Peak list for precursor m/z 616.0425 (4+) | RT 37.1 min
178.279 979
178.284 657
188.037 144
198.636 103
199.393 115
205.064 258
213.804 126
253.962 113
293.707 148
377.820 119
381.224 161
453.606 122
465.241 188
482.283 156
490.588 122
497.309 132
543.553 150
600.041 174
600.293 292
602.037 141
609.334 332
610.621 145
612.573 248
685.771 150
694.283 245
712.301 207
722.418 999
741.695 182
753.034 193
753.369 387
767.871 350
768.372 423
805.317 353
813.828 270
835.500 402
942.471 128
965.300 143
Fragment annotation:
m/z 205.064: b2
m/z 381.224: y3
m/z 482.283: y8(2+)
m/z 600.041: prec-64(4+)
m/z 600.293: prec-64(4+) isotope
m/z 609.334: y5
m/z 685.771: b12(2+)
m/z 722.418: y6
m/z 753.034: y19(3+)
m/z 753.369: y19(3+) isotope
m/z 805.317: b14-17(2+)
m/z 813.828: b14(2+)
m/z 835.500: y7
Candidate: GM[Oxidation]M[Oxidation]TTVHSYTNDQQILDLPHK (strong, 90%)
Mods: oxidation on M2 and oxidation on M3
Elemental formula: C104H165N29O36S2
Mass error: -0.2 ppm
Intensity explained: 43%
Bond coverage: 7 of 20
Protein's organism: Bacillus subtilis
Observed mass: 2460.141 Da

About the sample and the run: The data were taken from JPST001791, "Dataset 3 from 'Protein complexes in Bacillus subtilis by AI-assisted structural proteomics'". The biological source of the sample is Bacillus subtilis subsp. subtilis str. 168. Recorded for this sample: strain: 168; material: cells, soluble proteome; treatment: in-cell crosslinking with DSSO; extract: crosslinked peptides enriched by cation exchange and size exclusion chromatography. Digestion of the proteins employed trypsin. Instrument used: Orbitrap Fusion Lumos.